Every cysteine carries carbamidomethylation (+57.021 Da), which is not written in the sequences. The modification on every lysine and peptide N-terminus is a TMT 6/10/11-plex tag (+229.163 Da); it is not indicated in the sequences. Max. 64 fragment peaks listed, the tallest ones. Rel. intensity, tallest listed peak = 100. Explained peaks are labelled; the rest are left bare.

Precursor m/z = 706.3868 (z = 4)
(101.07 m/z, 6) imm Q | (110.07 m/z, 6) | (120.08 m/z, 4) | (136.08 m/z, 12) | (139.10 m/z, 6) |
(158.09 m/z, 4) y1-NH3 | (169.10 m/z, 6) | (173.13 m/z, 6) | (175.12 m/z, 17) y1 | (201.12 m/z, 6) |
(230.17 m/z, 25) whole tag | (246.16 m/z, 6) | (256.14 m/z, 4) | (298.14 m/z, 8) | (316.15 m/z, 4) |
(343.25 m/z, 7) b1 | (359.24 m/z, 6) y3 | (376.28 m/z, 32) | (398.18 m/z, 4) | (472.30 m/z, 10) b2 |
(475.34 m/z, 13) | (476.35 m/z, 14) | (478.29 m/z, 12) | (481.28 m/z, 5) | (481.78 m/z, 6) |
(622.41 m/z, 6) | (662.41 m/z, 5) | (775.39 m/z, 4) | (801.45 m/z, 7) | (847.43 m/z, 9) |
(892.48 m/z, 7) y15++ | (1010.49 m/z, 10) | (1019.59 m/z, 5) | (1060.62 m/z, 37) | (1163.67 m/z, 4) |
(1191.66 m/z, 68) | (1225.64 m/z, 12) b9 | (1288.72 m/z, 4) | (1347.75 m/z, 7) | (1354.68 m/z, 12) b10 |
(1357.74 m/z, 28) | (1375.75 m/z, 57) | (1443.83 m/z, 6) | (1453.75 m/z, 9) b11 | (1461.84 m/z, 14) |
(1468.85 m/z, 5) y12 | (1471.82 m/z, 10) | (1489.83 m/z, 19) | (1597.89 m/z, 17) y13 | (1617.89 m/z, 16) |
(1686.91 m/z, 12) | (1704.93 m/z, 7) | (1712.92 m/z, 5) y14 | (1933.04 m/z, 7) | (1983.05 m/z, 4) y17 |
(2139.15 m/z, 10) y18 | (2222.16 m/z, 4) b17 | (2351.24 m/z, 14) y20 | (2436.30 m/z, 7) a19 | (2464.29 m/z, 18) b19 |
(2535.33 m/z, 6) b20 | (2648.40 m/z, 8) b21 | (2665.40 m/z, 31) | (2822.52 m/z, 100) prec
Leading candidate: IEPDRAQADEVLQLREELEALR
ID confidence: secure
Mods: only the fixed ones | Theoretical neutral mass: 2821.5137 Da | Precursor error: +1.6 ppm | Bonds covered: 13 of 21 | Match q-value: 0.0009 | Protein's organism: Homo sapiens | Order taken from the database: P3-D4, A6-Q7, L12-E17, L18-E19

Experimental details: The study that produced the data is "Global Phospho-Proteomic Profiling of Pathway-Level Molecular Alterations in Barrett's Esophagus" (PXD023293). The origin of the sample is Homo sapiens. Pilot study mapping proteome and phosphoproteome changes in Barrett's esophagus lesions versus paired adjacent normal squamous tissue and biopsies from non-Barrett's patients. Two cohorts of ten biopsies each (discovery, deeply fractionated; validation, shallow) were TMT-multiplexed, with phosphopeptide enrichment. Sample conditions: material: esophageal biopsy; multiplexed: Barrett's esophagus, paired adjacent normal and non-Barrett's control biopsies. Protease for the digest: trypsin. MS used: Q Exactive HF-X. Fragments with a clear isotope pattern were recalculated as singly charged ions.